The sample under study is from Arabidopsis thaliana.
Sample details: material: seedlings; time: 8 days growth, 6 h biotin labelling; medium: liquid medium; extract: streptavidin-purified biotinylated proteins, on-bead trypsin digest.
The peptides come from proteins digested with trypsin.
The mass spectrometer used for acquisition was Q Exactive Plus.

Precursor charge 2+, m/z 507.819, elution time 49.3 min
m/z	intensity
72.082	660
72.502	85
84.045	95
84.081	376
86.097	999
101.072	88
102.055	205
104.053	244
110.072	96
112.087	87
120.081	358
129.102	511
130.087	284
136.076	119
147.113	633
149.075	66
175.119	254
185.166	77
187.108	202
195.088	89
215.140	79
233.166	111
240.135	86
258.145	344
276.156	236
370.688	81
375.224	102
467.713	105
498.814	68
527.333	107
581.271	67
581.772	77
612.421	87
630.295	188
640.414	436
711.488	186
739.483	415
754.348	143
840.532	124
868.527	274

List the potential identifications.
RAVVTLVEK - strong

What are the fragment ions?
imm(V) (72.082); imm(E-H2O) (84.045); imm(K-NH3) (84.081); imm(L/I) (86.097); imm(E) (102.055); imm(R-NH3) (112.087); y1-H2O (129.102); y1-NH3 (130.087); y1 (147.113); internal TL (215.140); y2-H2O (258.145); y2 (276.156); y3 (375.224); p-H2O++ (498.814); b5 (527.333); a6 (612.421); b6 (640.414); a7 (711.488); b7 (739.483); a8 (840.532); b8 (868.527)

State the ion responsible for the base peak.
At m/z 86.097 the ion is imm(L/I), which denotes the immonium ion of leucine or isoleucine.

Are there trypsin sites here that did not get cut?
Yes; the enzyme missed 1, after R1.

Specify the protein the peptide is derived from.
Glutathione S-transferase F10 (GSTF10, P42761), residues 15 to 23 (other genes whose proteins hold it: 1).

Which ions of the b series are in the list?
b5, b6, b7 and b8.